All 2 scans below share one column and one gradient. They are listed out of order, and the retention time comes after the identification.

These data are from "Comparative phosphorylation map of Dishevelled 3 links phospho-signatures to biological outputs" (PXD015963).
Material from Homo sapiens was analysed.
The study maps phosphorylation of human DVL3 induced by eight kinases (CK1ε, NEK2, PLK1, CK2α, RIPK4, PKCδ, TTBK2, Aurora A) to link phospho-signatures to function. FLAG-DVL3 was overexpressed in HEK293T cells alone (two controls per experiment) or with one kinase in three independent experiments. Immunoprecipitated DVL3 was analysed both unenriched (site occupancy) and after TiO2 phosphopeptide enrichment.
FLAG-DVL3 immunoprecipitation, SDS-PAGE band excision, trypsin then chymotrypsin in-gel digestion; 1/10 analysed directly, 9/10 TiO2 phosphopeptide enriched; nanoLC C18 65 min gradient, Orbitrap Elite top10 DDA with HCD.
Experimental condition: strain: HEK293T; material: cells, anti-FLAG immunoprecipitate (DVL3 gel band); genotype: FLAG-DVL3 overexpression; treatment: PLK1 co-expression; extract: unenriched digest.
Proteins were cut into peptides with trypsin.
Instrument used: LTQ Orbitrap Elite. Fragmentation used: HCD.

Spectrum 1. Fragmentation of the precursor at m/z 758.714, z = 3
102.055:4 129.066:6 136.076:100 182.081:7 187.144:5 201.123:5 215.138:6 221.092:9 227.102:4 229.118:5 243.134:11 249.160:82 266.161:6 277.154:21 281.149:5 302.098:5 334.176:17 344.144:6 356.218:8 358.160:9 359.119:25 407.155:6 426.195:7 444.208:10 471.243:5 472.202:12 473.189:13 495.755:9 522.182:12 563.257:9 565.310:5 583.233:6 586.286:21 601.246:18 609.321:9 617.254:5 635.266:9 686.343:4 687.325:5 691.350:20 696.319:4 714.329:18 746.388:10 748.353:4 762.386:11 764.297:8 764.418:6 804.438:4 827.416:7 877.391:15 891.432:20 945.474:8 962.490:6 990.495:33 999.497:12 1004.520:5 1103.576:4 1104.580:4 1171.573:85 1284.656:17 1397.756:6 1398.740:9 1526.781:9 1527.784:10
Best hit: IYGADDIELLPEAQHKAEVY
Est. probability: 99%
Identified fragments:
102.055 4 imm(E)
129.066 6 internal-GA
136.076 100 imm(Y)
182.081 7 y1
187.144 5 ?
201.123 5 internal-DI-CO
215.138 6 internal-IE-CO
221.092 9 internal-YG
227.102 4 internal-PE
229.118 5 internal-DI
243.134 11 internal-IE
249.160 82 a2
266.161 6 internal-HK
277.154 21 b2
281.149 5 y2
302.098 5 internal-ADD
334.176 17 b3
344.144 6 internal-DDI
356.218 8 internal-IEL
358.160 9 internal-DIE
359.119 25 internal-GADD
407.155 6 internal-YGAD
426.195 7 internal-PEAQ
444.208 10 ?
471.243 5 internal-DIEL
472.202 12 ?
473.189 13 internal-DDIE
495.755 9 ?
522.182 12 ?
563.257 9 internal-PEAQH
565.310 5 ?
583.233 6 ?
586.286 21 y10++
601.246 18 ?
609.321 9 y5
617.254 5 b6-H2O
635.266 9 b6
686.343 4 ?
687.325 5 ?
691.350 20 internal-PEAQHK
696.319 4 ?
714.329 18 ?
746.388 10 y6
748.353 4 b7
762.386 11 ?
764.297 8 ?
764.418 6 ?
804.438 4 ?
827.416 7 ?
877.391 15 b8
891.432 20 ?
945.474 8 y8
962.490 6 ?
990.495 33 ?
999.497 12 y18++
1004.520 5 ?
1103.576 4 b10
1104.580 4 b10 iso1
1171.573 85 y10
1284.656 17 y11
1397.756 6 y12
1398.740 9 ?
1526.781 9 y13
1527.784 10 y13 iso1
Recorded at 39.1 min

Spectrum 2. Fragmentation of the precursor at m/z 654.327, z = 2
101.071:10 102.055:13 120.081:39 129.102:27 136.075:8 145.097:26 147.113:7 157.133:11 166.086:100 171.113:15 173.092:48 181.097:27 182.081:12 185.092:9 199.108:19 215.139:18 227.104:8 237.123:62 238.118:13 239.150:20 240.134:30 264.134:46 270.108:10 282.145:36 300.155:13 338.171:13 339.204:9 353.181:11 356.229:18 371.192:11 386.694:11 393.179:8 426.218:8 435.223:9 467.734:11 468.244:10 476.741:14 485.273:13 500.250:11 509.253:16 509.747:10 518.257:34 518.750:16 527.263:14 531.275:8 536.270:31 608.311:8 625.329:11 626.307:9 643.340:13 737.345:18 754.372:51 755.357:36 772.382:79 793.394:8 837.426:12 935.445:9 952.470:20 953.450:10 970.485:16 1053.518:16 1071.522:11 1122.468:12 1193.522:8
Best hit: QKVEGTEPTTAF
Est. probability: 99%
Identified fragments:
101.071 10 a1
102.055 13 imm(E)
120.081 39 imm(F)
129.102 27 ?
136.075 8 ?
145.097 26 internal-TA-CO
147.113 7 ?
157.133 11 ?
166.086 100 y1
171.113 15 internal-PT-CO
173.092 48 internal-TA
181.097 27 internal-PT-H2O
182.081 12 ?
185.092 9 ?
199.108 19 internal-PT
215.139 18 ?
227.104 8 internal-EP
237.123 62 y2
238.118 13 ?
239.150 20 b2-H2O
240.134 30 b2-NH3
264.134 46 ?
270.108 10 ?
282.145 36 internal-PTT-H2O
300.155 13 internal-PTT
338.171 13 y3
339.204 9 b3-NH3
353.181 11 ?
356.229 18 b3
371.192 11 internal-PTTA
386.694 11 b7++
393.179 8 ?
426.218 8 b8-H2O++
435.223 9 b8++
467.734 11 ?
468.244 10 b4-NH3
476.741 14 b9-H2O++
485.273 13 b4
500.250 11 ?
509.253 16 ?
509.747 10 ?
518.257 34 y5-H2O
518.750 16 ?
527.263 14 b10-H2O++
531.275 8 ?
536.270 31 y5
608.311 8 ?
625.329 11 b6-H2O
626.307 9 b6-NH3
643.340 13 b6
737.345 18 ?
754.372 51 b7-H2O
755.357 36 b7-NH3
772.382 79 b7
793.394 8 ?
837.426 12 ?
935.445 9 ?
952.470 20 b9-H2O
953.450 10 b9-NH3
970.485 16 b9
1053.518 16 b10-H2O
1071.522 11 b10
1122.468 12 ?
1193.522 8 ?
Recorded at 27.4 min